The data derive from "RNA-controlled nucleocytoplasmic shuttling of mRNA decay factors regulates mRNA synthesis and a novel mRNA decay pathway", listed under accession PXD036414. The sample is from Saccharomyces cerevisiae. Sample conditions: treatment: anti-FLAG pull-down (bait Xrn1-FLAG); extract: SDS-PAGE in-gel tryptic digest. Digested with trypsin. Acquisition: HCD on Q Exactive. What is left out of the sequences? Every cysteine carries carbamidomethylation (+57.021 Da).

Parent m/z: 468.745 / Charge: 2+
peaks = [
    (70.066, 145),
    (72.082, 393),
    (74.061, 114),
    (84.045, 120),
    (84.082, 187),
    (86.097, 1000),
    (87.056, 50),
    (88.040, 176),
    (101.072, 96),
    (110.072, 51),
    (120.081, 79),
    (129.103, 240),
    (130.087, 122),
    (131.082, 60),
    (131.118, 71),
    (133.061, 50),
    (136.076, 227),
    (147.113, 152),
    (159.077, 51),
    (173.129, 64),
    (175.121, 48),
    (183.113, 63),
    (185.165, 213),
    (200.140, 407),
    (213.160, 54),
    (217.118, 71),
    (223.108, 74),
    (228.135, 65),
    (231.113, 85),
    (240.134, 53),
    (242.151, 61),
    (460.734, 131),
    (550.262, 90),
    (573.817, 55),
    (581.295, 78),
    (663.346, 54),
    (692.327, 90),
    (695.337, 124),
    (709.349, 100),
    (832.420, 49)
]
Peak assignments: {"y1+": 147.113, "y5+": 581.295, "y6+": 709.349, "b2+": 228.135, "y1-H2O+": 129.103, "y1-NH3+": 130.087, "y6-NH3+": 692.327, "a1+": 87.056, "a2+": 200.140, "E-H2O immonium": 84.045, "K-NH3 immonium": 84.082, "L/I immonium": 86.097, "Q immonium": 101.072, "F immonium": 120.081}
Rank 1: NIQASFEK [90%]
Bonds covered: 3 of 7
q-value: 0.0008
Order not fixed by the main ion series: N1-I2, A4-E7